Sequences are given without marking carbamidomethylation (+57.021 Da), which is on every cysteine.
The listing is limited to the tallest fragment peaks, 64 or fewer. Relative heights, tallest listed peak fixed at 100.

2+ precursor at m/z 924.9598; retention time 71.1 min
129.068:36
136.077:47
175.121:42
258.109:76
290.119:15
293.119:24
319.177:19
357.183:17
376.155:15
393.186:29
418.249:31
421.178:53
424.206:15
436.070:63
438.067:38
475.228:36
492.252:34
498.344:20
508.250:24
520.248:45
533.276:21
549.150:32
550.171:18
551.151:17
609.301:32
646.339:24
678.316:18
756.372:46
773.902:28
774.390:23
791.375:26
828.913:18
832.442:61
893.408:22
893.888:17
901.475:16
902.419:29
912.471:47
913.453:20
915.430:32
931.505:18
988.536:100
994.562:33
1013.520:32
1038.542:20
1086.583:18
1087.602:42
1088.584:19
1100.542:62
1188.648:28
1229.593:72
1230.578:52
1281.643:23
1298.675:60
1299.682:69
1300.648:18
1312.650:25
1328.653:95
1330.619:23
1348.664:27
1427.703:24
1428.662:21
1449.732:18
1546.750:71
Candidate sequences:
  SSQPTCTVGVWIDVGSR	99%
Mods: only the fixed ones; Formula: C78H125N23O27S; Precursor error: +11.6 ppm; Share of listed intensity explained: 24%; Bond coverage: 12 of 16; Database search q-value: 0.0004; Protein's organism: Homo sapiens; Neutral mass: 1847.905 Da; Residues the ladder does not order: S1-Q3, W11-I12, G15-S16
Fragment annotation:
- y1, 175.12
- y3, 319.18
- y4, 418.25
- y5, 533.28
- y14++, 773.90
- y15-H2O++, 828.91
- y7, 832.44
- y8, 931.51
- y9, 988.54
- y10, 1087.60
- y11, 1188.65
- y12, 1348.66
- y13, 1449.73
- y14, 1546.75

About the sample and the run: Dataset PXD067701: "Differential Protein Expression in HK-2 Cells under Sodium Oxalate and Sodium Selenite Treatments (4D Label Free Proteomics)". Material from Homo sapiens was analysed. Recorded for this sample: strain: HK-2; material: cells; treatment: sodium oxalate. Protein cleavage by trypsin. Precursors were fragmented using HCD; instrument: Q Exactive.